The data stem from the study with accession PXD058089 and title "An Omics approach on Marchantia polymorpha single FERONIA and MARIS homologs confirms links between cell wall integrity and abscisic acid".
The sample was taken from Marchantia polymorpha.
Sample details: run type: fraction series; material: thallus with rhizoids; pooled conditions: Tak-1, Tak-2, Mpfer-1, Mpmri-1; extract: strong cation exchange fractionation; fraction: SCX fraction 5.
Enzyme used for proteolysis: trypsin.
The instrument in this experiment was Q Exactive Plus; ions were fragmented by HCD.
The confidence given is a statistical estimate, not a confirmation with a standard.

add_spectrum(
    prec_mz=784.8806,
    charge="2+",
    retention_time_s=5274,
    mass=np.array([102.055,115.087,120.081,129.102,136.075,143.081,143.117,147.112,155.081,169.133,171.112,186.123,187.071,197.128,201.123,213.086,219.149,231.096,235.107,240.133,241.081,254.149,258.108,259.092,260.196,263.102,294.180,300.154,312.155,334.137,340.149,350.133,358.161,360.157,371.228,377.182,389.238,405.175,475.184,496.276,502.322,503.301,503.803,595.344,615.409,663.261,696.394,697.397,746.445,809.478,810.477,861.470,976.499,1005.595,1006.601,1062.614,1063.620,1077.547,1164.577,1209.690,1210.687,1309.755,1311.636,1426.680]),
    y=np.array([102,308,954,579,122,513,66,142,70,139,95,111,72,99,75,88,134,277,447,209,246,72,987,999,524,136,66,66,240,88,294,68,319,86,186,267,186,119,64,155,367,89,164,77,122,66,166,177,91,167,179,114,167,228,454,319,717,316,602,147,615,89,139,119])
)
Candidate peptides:
#1 AADFSTDDMILEKL	near certain, 99%
Molecular formula: C68H109N15O25S | Theoretical neutral mass: 1567.7440 Da | Matched intensity: 42% | From protein: NAD-dependent epimerase/dehydratase domain-containing protein (AXG93_3822s1230, A0A176WJZ0) | Location: 399-412 | Taxon: Marchantia polymorpha | Order not fixed by the main ion series: K13-L14
Peak assignments: b3 258.11; imm F 120.08; y10 1164.58; y2 260.20; b2 143.08; y4 502.32; y9 1077.55; a2 115.09; a4 377.18; y3-H2O 371.23; y3 389.24; y8 976.50; y11 1311.64; y5 615.41; b4 405.18; y12 1426.68; y7 861.47; imm E 102.06; y6 746.45; int ADF 334.14; int DMI 360.16; int DFS 350.13; int DDMI 475.18